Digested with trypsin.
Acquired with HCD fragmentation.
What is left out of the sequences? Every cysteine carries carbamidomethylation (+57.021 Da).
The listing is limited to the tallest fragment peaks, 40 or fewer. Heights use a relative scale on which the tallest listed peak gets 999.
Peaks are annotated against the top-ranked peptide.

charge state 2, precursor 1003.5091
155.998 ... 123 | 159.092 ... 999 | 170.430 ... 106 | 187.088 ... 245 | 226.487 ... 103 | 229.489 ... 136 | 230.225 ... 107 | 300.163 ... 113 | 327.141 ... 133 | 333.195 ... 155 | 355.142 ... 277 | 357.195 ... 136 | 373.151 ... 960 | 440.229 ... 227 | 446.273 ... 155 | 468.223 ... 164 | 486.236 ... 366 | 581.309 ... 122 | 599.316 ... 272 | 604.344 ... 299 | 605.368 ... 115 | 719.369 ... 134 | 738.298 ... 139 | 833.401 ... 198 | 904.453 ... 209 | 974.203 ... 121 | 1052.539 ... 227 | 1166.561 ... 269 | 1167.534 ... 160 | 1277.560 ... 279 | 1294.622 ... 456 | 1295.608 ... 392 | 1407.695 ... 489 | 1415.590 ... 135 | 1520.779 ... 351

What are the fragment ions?
333.20 is y2 +WK, 446.27 is y3 +L, 604.34 is y5 +GT, 719.37 is y6 +D, 833.40 is y7 +N, 904.45 is y8 +A, 1166.56 is y10 +DF, 1294.62 is y11 +Q, 1407.70 is y12 +I, 1520.78 is y13 +L, 373.15 is b3 +EGW, 486.24 is b4 +I, 599.32 is b5 +L, 1277.56 is y11-NH3, 355.14 is b3-H2O, 468.22 is b4-H2O, 581.31 is b5-H2O, 357.20 is int(GWI), 159.09 is imm. W

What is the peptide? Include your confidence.
EGWILIQDFANDGTLWK
Match confidence: near certain, 99%

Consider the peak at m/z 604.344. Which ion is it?
m/z 604.344 is y5: the last 5 residues (GTLWK), charge 1+.

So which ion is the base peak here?
The peak at m/z 159.092 comes from imm. W, that is, the immonium ion of tryptophan.